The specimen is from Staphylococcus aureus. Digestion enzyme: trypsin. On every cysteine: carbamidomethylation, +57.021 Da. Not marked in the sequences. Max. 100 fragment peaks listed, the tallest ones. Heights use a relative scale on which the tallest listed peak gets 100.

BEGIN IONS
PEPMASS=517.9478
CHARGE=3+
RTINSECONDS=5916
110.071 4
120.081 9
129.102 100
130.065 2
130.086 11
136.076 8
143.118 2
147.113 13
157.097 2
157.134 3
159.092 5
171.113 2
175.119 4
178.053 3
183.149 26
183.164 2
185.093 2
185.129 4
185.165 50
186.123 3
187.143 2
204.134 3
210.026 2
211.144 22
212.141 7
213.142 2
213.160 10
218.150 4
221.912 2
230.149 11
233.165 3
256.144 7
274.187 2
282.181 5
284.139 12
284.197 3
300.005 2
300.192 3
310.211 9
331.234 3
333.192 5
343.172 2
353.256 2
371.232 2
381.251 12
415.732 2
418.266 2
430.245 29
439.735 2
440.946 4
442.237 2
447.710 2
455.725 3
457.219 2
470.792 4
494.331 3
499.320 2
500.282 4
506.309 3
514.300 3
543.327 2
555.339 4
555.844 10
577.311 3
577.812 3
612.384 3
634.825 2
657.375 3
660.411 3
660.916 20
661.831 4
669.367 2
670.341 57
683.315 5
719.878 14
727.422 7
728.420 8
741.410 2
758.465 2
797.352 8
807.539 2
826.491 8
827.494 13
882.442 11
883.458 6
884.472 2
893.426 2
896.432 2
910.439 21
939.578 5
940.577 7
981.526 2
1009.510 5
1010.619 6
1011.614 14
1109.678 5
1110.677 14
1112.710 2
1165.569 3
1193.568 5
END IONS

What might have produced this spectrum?
LVADRNPENLPWK
Confidence: 99%

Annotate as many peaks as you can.
y1	147.113
y2	333.192
y3	430.245
y4	543.327
y5	657.375
y7	883.458
y7²⁺	442.237
y9²⁺	577.311
y10²⁺	634.825
y11²⁺	670.341
y12²⁺	719.878
b2	213.160
b3	284.197
b6	669.367
b9	1009.510
y1-H2O	129.102
y1-NH3	130.086
y11-NH3²⁺	661.831
a2	185.165
int(ADR)	343.172
int(ADRN)	457.219
imm W	159.092
y9²⁺ isotope	577.812
Likely interfering peptide: TKPIVAIVGRPNVGK (3+, m/z 516.99): y2 204.134, b2 230.149, y5 514.300, y7 727.422, y8 826.491, y9 939.578, y11 1109.678